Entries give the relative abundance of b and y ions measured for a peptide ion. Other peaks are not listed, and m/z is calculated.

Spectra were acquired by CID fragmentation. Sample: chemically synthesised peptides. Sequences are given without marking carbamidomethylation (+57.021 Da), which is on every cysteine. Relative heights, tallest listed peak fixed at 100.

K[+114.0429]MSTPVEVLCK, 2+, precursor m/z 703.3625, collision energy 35
307.1435 9.0 = y2
324.6729 1.0 = y5++
330.1627 5.0 = b5++
374.1856 36.0 = b2
379.6969 5.0 = b6++
420.2275 20.0 = y3
422.7335 3.0 = y7++
444.2182 8.0 = b7++
461.2177 19.0 = b3
473.2573 6.0 = y8++
493.7524 2.0 = b8++
516.7733 5.0 = y9++
519.2960 19.0 = y4
550.2944 6.0 = b9++
562.2654 26.0 = b4
582.2936 4.0 = y10++
630.3098 15.0 = b10++
648.3385 17.0 = y5
659.3181 12.0 = b5
747.4069 5.0 = y6
758.3865 6.0 = b6
844.4597 66.0 = y7
887.4291 17.0 = b7
945.5074 33.0 = y8
986.4976 18.0 = b8
1032.5394 100.0 = y9
1099.5817 12.0 = b9
1163.5798 9.0 = y10
1259.6123 14.0 = b10

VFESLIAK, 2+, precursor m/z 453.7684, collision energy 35
218.1499 2.0 = y2
247.1441 32.0 = b2
331.2340 2.0 = y3
376.1867 5.0 = b3
404.2342 5.0 = y7++
444.3181 9.0 = y4
531.3501 15.0 = y5
576.3028 1.0 = b5
660.3926 100.0 = y6
689.3868 2.0 = b6
760.4240 1.0 = b7
807.4611 14.0 = y7

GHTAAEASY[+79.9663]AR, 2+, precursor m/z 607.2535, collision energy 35
175.1190 5.0 = y1
195.0876 27.0 = b2
246.1561 10.0 = y2
296.1353 18.0 = b3
319.6483 2.0 = b7++
324.1311 2.0 = y5++
367.1725 9.0 = b4
438.2096 27.0 = b5
459.6895 6.0 = y8++
489.1857 18.0 = y3
510.2133 61.0 = y9++
520.1977 11.0 = b10++
567.2521 100.0 = b6
576.2178 92.0 = y4
578.7428 37.0 = y10++
638.2892 18.0 = b7
647.2549 45.0 = y5
725.3213 8.0 = b8
776.2975 39.0 = y6
847.3346 45.0 = y7
918.3717 83.0 = y8
968.3510 7.0 = b9
1019.4194 92.0 = y9
1039.3881 13.0 = b10

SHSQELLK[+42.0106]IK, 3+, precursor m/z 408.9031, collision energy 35
147.1128 5.0 = y1
215.6548 2.0 = y3++
220.5981 1.0 = b4++
225.0982 1.0 = b2
260.1969 10.0 = y2
272.1969 17.0 = y4++
285.1194 12.0 = b5++
328.7389 16.0 = y5++
341.6614 68.0 = b6++
393.2602 2.0 = y6++
398.2034 51.0 = b7++
430.3024 54.0 = y3
440.1888 5.0 = b4
483.2562 14.0 = b8++
500.8055 7.0 = y8++
539.7982 8.0 = b9++
543.3865 100.0 = y4
569.2314 31.0 = b5
656.4705 10.0 = y5
682.3155 14.0 = b6

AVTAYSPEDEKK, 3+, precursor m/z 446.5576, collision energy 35
171.1128 7.0 = b2
275.2078 2.0 = y2
373.1900 2.0 = y6++
498.2376 9.0 = y8++
519.2773 2.0 = y4
533.7562 9.0 = y9++
584.2800 100.0 = y10++

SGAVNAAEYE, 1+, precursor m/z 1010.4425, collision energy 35
311.1237 2.0 = y2
440.1664 2.0 = y3
500.2463 9.0 = b6
511.2035 1.0 = y4
571.2834 13.0 = b7
582.2406 5.0 = y5
696.2835 13.0 = y6
700.3260 48.0 = b8
795.3519 4.0 = y7
863.3893 100.0 = b9
866.3890 2.0 = y8

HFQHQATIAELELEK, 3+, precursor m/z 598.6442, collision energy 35
276.1554 7.0 = y2
285.1346 7.0 = b2
339.6590 56.0 = b5++
375.1775 52.0 = b6++
389.2395 7.0 = y3
413.1932 4.0 = b3
425.7014 52.0 = b7++
472.7686 3.0 = y8++
482.2434 23.0 = b8++
518.2820 53.0 = y4
523.2924 4.0 = y9++
550.2521 36.0 = b4
558.8110 2.0 = y10++
582.2833 25.0 = b10++
622.8403 4.0 = y11++
631.3661 21.0 = y5
638.8253 20.0 = b11++
678.3107 4.0 = b5
691.3698 5.0 = y12++
703.3466 25.0 = b12++
749.3478 8.0 = b6
755.3990 4.0 = y13++
759.8886 9.0 = b13++
760.4087 48.0 = y6
824.4099 18.0 = b14++
828.9332 17.0 = y14++
831.4458 100.0 = y7
850.3954 6.0 = b7
944.5299 32.0 = y8
963.4796 3.0 = b8
1034.5166 1.0 = b9
1045.5775 36.0 = y9
1116.6146 19.0 = y10
1244.6732 1.0 = y11

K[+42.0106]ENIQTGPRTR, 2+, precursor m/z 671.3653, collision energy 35
276.1666 6.0 = y2
293.6746 1.0 = y5++
300.1554 12.0 = b2
408.2278 4.0 = y7++
414.1983 25.0 = b3
455.7351 1.0 = b8++
464.7698 9.0 = y8++
521.7913 100.0 = y9++
527.2824 21.0 = b4
529.3205 4.0 = y4
533.7856 3.0 = b9++
584.3094 2.0 = b10++
586.3420 15.0 = y5
655.3409 6.0 = b5
687.3896 8.0 = y6
756.3887 4.0 = b6
813.4101 2.0 = b7
815.4482 6.0 = y7
910.4629 2.0 = b8
928.5323 2.0 = y8
1042.5752 4.0 = y9
1066.5640 8.0 = b9
1167.6117 12.0 = b10